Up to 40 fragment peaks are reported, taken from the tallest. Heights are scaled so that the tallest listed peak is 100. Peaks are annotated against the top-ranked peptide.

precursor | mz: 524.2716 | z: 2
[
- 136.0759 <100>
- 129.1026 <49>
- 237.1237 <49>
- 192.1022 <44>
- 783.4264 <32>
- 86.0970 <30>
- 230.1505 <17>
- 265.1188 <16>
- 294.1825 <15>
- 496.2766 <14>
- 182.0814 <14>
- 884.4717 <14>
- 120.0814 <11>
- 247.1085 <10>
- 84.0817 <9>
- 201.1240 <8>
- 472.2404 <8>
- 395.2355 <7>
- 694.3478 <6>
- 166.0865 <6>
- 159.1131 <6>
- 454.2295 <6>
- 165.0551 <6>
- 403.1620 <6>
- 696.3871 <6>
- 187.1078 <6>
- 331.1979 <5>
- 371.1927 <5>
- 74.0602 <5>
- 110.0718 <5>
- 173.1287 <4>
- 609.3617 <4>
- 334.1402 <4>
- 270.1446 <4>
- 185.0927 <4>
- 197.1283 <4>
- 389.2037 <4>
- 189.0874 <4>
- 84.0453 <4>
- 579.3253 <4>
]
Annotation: 166.0865 [y1], 294.1825 [y2], 496.2766 [y4], 609.3617 [y5], 696.3871 [y6], 783.4264 [y7], 884.4717 [y8], 265.1188 [b2], 247.1085 [b2-H2O], 334.1402 [b3-H2O], 237.1237 [a2], 173.1287 [internal SI-CO], 189.0874 [internal TS], 201.1240 [internal SI], 230.1505 [internal TK], 331.1979 [internal TTK], 389.2037 [internal TSSI], 74.0602 [imm. T], 84.0817 [imm. K-NH3], 86.0970 [imm. L/I], 120.0814 [imm. F], 136.0759 [imm. Y]
Proposed peptide: YTSSITTKF (prob. 0.99)
Modified residues: none
Molecular formula: C48H74N10O16
Monoisotopic mass: 1046.5284 Da
Precursor error: +0.2 ppm
Cleavages seen: 7 of 8
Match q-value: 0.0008
Source protein: Calcium-independent phospholipase A2-gamma (PNPLA8, Q9NP80)
Precursor neutral mass: 1046.529 Da

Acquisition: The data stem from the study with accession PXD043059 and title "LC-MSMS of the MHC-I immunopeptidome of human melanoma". Species: Homo sapiens. Sample details: extract: MHC class I immunoprecipitated peptides. Enzyme field: none; sample not digested. Recorded on orbitrap.